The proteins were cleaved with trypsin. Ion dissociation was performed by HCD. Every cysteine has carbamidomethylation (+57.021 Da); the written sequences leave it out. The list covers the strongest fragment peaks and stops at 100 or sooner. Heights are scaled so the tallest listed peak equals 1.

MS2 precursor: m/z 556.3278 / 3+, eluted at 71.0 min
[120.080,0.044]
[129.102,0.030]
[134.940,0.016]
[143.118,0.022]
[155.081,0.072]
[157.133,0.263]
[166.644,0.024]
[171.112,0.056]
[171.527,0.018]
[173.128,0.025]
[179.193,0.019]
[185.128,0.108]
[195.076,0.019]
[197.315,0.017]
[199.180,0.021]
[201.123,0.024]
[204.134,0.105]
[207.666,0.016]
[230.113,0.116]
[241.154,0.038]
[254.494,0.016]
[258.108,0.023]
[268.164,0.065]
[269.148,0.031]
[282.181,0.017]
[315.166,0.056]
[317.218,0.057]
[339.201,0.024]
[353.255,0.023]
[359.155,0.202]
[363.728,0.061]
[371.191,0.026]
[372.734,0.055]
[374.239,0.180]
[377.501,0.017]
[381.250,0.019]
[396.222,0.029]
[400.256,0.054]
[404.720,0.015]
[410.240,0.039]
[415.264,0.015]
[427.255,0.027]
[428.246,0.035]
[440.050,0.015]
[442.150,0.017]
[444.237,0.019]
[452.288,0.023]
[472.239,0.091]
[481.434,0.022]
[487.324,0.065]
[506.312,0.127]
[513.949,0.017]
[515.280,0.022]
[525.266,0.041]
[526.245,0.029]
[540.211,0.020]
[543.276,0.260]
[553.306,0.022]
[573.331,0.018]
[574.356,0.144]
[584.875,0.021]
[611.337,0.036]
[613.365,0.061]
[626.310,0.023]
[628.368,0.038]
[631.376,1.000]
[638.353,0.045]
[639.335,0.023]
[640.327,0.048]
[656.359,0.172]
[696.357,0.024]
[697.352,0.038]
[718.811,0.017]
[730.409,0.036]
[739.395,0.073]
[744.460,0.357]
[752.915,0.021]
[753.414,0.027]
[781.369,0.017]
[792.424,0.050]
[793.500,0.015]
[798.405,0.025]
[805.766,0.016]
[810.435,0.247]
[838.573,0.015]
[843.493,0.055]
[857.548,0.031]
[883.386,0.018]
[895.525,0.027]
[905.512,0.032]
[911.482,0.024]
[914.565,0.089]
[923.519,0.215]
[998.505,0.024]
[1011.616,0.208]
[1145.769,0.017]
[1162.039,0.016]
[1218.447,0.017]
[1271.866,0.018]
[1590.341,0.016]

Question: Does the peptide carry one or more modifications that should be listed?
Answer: Modifications to report: none.

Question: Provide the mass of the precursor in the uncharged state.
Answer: Subtract 1.00728 from the m/z and multiply the result by 3: 1665.962 Da.

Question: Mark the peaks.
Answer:
- 631.376: y7
- 744.460: y8
- 157.133: a2
- 543.276: b5
- 810.435: b8
- 923.519: b9
- 1011.616: y11
- 359.155: internal TQE
- 374.239: y4
- 656.359: b6
- 574.356: y6
- 506.312: y11 2+
- 230.113: internal TQ
- 185.128: b2
- 204.134: y2
- 472.239: internal ITQE
- 914.565: y10
- 155.081: internal PG
- 487.324: y5
- 268.164: b3-H2O
- 363.728: y8-H2O 2+
- 613.365: y7-H2O
- 317.218: y3
- 315.166: internal GSLG
- 171.112: internal GL
- 372.734: y8 2+
- 792.424: b8-H2O
- 638.353: b6-H2O
- 525.266: b5-H2O
- 628.368: a6
- 905.512: b9-H2O
- 857.548: y9
- 129.102: y1-H2O
- 526.245: b5-NH3
- 396.222: b4-H2O
- 895.525: a9
- 753.414: b7
- 371.191: internal QEL
- 173.128: internal SL-CO
- 201.123: internal SL
- 639.335: b6-NH3
- 258.108: internal QE
- 515.280: a5
- 143.118: internal GL-CO
- 381.250: internal LPGL

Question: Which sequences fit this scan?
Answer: AITQELPGLLGSLGLGK 0.99